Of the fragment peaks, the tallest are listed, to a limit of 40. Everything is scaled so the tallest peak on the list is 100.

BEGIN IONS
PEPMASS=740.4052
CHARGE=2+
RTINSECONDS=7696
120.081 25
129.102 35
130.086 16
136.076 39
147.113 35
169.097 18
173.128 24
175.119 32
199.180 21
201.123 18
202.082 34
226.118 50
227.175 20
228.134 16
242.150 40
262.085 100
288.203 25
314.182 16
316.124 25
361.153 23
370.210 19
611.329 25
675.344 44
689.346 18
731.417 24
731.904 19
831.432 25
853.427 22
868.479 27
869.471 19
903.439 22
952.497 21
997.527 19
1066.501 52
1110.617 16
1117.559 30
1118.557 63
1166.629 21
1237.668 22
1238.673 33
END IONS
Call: LQQLEHELQTLK
Match confidence: 0.80
Precursor neutral mass: 1478.796 Da
What each peak is: 129.102 = y1-H2O; 130.086 = y1-NH3; 147.113 = y1; 242.150 = b2; 370.210 = b3; 611.329 = y10-NH3++; 731.417 = y6; 731.904 = parent-NH3++; 868.479 = y7; 997.527 = y8; 1110.617 = y9; 1238.673 = y10

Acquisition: Recorded for this sample: organism: Synechococcus; treatment: cyanophage infection. Digestion of the proteins employed trypsin. Instrument: Q Exactive; fragmentation: HCD.